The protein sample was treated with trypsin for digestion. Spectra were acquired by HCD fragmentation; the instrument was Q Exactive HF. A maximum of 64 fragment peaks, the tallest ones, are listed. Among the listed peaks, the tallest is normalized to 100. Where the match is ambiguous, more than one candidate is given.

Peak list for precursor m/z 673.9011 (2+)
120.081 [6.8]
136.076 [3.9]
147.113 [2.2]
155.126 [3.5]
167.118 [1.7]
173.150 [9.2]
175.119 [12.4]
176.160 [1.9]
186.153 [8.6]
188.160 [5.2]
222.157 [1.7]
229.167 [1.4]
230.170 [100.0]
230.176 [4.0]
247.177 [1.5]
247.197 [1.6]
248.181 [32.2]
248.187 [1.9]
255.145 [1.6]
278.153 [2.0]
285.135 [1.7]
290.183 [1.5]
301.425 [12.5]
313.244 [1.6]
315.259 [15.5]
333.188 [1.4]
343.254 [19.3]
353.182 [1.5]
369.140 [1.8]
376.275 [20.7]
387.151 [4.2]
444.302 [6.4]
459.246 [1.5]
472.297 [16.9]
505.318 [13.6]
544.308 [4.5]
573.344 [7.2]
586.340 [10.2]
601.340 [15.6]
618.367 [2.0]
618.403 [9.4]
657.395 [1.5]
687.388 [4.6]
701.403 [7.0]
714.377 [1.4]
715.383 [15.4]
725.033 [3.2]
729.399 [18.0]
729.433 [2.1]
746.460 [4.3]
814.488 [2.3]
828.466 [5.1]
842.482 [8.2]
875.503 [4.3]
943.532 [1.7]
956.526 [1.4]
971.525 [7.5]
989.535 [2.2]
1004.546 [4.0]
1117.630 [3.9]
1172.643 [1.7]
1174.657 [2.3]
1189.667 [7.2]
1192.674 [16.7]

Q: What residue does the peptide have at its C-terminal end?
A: Lysine (K).

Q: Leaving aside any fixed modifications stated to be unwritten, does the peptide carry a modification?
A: Yes. Modification(s): a TMT 6/10/11-plex tag on the N-terminus and a TMT 6/10/11-plex tag on K7.

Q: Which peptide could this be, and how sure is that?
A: (+229.16)-LEEQLEK(+229.16)
Confidence: probable
Other possibilities: (+229.16)-LEEQIEK(+229.16), unlikely
These differ only by I and L, which have the same mass.

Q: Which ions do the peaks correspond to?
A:
376.275: y1 +K(+229.16)
505.318: y2 +E
618.403: y3 +L
746.460: y4 +Q
875.503: y5 +E
1004.546: y6 +E
343.254: b1 +(+229.16)-L
472.297: b2 +E
601.340: b3 +E
729.399: b4 +Q
842.482: b5 +L
971.525: b6 +E
729.433: y4-NH3
315.259: a1
444.302: a2
573.344: a3
701.403: a4
814.488: a5
943.532: a6
369.140: internal-EEQ-H2O
387.151: internal-EEQ
230.170: cleaved tag

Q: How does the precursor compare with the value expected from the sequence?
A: Compared with the calculated m/z (673.9002), the error amounts to +1.3 ppm.

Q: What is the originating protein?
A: Citron Rho-interacting kinase (Cit, P49025), residues 874 to 880; number of other genes with the same peptide: 1.